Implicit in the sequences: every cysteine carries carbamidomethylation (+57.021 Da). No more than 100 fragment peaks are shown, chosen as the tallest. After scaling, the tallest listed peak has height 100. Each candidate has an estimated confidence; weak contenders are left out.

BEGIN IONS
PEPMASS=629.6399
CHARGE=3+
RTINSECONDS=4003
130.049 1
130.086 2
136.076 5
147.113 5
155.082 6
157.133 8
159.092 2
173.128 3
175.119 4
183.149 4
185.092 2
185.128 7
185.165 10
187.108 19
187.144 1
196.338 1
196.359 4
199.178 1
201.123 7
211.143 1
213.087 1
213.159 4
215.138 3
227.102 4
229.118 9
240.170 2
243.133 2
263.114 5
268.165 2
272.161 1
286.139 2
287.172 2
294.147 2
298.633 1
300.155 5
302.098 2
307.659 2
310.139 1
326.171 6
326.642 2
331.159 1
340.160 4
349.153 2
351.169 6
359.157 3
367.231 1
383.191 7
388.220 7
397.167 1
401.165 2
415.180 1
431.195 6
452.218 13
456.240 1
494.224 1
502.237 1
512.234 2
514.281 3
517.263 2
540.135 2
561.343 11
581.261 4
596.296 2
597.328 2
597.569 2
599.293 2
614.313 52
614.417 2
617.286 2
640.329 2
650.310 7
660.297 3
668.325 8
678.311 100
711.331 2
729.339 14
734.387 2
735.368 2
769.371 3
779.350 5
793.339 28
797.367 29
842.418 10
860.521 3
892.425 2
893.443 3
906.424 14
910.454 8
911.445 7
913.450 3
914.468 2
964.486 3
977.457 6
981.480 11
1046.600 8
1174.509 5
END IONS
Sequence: GPIDEGVELAIDPETGM[Oxidation]K (near certain)
Chemical formula: C80H131N19O31S | Backbone bonds with an ion: 15 of 17 | Species: Sordaria macrospora | Measured neutral mass: 1885.898 Da | Order not shown by the fragments: G1-P2, G6-V7
Peak identities: 130.09 (y1-17), 147.11 (y1), 155.08 (b2), 157.13 (int. LA-28), 183.15 (int. PI-28), 185.09 (int. DP-28), 185.13 (int. LA), 201.12 (int. ID-28), 211.14 (int. PI), 213.09 (int. DP), 215.14 (int. EL-28), 227.10 (int. PE), 229.12 (int. ID), 240.17 (a3), 243.13 (int. EL), 268.17 (b3), 286.14 (int. EGV), 287.17 (y3-64), 294.15 (y2), 300.16 (int. AID), 302.10 (int. DEG), 326.17 (int. PID), 351.17 (y3), 383.19 (b4), 388.22 (y4-64), 397.17 (y7^2), 401.17 (int. DEGV), 415.18 (int. IDEG), 452.22 (y4), 494.22 (b5-18), 512.23 (b5), 517.26 (y5-64), 581.26 (y5), 614.31 (y6-64), 640.33 (a7), 650.31 (b7-18), 660.30 (y6-18), 668.33 (b7), 678.31 (y6), 729.34 (y7-64), 769.37 (a8), 779.35 (b8-18), 793.34 (y7), 797.37 (b8), 906.42 (y8), 910.45 (b9), 977.46 (y9), 981.48 (b10)

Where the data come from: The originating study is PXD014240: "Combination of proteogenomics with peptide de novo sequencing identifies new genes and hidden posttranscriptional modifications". Organism(s): Sordaria macrospora. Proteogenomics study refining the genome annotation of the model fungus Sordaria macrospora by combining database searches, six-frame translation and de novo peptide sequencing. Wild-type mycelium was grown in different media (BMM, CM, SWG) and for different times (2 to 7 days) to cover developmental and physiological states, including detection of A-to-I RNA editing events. Experimental condition: strain: R19027 (wild type); genotype: wild type; genome: PRJNA391581; material: mycelium; time: 7 days; medium: BMM liquid medium; method: trypsin digestion, pH 8. enzyme=trypsin.